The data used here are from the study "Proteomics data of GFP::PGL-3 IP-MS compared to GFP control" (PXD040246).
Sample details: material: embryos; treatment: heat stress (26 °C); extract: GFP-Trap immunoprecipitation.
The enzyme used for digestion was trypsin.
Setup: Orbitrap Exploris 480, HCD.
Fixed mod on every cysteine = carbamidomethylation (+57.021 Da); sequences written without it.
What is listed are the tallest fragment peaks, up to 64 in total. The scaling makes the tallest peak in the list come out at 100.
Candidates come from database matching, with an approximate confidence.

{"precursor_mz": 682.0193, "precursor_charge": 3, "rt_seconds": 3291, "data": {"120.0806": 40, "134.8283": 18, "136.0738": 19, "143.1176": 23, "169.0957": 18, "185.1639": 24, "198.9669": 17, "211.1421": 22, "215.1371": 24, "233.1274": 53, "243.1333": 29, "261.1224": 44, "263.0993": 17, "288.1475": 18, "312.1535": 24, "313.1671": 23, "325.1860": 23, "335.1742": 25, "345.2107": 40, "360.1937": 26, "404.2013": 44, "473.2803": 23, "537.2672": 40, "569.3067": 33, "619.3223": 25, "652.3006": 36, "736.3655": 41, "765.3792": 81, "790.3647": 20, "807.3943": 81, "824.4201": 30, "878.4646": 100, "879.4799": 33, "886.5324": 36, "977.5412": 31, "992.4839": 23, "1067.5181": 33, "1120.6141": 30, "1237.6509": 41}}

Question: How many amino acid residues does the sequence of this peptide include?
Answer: The peptide is 19 residues long.

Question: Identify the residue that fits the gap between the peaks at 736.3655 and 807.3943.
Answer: The gap equals 71.0288 and corresponds to alanine (A), which has a residue mass of 71.0371.

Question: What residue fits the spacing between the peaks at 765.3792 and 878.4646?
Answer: They sit 113.0854 apart, and that matches leucine or isoleucine (L/I) (residue mass 113.0841).

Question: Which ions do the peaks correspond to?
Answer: 335.1742 [y3 +MGK]; 537.2672 [y5 +TT]; 652.3006 [y6 +D]; 765.3792 [y7 +L]; 878.4646 [y8 +I]; 977.5412 [y9 +V]; 1237.6509 [y11 +PY]; 619.3223 [y11++]; 169.0957 [b2 +PA]; 736.3655 [b7]; 807.3943 [b8 +A]; 1067.5181 [b10 +PY]; 824.4201 [y15-H2O++]; 790.3647 [b8-NH3]; 211.1421 [int. PI]; 233.1274 [int. PY-CO]; 261.1224 [int. PY]; 325.1860 [int. PIN]; 360.1937 [int. PYV]; 136.0738 [imm. Y]

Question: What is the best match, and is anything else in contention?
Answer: {"PAPINDQAPYVILDTTMGK": "99%"}